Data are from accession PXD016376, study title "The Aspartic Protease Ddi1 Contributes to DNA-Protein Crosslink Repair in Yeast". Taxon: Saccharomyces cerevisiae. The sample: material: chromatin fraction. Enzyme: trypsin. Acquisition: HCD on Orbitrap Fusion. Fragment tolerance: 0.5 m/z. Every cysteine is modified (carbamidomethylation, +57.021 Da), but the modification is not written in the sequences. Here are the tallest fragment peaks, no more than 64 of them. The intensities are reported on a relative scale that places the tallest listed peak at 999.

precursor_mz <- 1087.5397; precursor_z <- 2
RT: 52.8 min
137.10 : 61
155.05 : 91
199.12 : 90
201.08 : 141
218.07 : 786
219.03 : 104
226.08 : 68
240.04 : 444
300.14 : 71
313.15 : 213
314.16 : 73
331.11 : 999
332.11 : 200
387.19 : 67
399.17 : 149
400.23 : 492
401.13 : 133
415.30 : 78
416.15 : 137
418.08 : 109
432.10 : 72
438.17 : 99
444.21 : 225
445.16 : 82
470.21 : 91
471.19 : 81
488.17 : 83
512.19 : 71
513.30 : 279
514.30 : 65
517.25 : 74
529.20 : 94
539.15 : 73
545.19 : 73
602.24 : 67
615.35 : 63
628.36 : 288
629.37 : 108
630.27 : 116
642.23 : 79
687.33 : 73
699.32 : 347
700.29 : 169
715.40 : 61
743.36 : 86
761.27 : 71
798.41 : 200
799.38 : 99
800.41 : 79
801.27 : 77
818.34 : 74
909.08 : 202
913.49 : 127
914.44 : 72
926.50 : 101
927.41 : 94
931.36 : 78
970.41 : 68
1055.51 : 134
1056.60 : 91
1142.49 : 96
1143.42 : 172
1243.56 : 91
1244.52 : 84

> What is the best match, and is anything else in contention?
1. GCIISETGITSEQVADISSAK[+8.0142] - 99%

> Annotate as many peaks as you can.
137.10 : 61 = y1-H2O
155.05 : 91 = y1
199.12 : 90 = n/a
201.08 : 141 = n/a
218.07 : 786 = b2
219.03 : 104 = n/a
226.08 : 68 = y2
240.04 : 444 = n/a
300.14 : 71 = n/a
313.15 : 213 = y3 or b3-H2O
314.16 : 73 = n/a
331.11 : 999 = b3
332.11 : 200 = n/a
387.19 : 67 = n/a
399.17 : 149 = n/a
400.23 : 492 = y4
401.13 : 133 = y4 M+1
415.30 : 78 = n/a
416.15 : 137 = a4
418.08 : 109 = n/a
432.10 : 72 = n/a
438.17 : 99 = n/a
444.21 : 225 = b4
445.16 : 82 = b4 M+1
470.21 : 91 = n/a
471.19 : 81 = n/a
488.17 : 83 = n/a
512.19 : 71 = n/a
513.30 : 279 = y5
514.30 : 65 = y5 M+1
517.25 : 74 = n/a
529.20 : 94 = n/a
539.15 : 73 = n/a
545.19 : 73 = n/a
602.24 : 67 = n/a
615.35 : 63 = n/a
628.36 : 288 = y6
629.37 : 108 = y6 M+1
630.27 : 116 = n/a
642.23 : 79 = b6-H2O
687.33 : 73 = n/a
699.32 : 347 = y7
700.29 : 169 = y7 M+1
715.40 : 61 = n/a
743.36 : 86 = b7-H2O
761.27 : 71 = b7
798.41 : 200 = y8
799.38 : 99 = y8 M+1
800.41 : 79 = n/a
801.27 : 77 = n/a
818.34 : 74 = b8
909.08 : 202 = n/a
913.49 : 127 = b9-H2O or y18-H2O^2
914.44 : 72 = n/a
926.50 : 101 = y9
927.41 : 94 = n/a
931.36 : 78 = b9
970.41 : 68 = n/a
1055.51 : 134 = y10
1056.60 : 91 = y10 M+1
1142.49 : 96 = y11
1143.42 : 172 = n/a
1243.56 : 91 = y12
1244.52 : 84 = y12 M+1

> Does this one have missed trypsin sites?
Missed cleavages: none.

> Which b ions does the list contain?
b2, b3, b4, b7, b8 and b9.

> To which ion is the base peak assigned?
For m/z 331.11, the assignment is b3: the first 3 residues (GCI), charge 1+.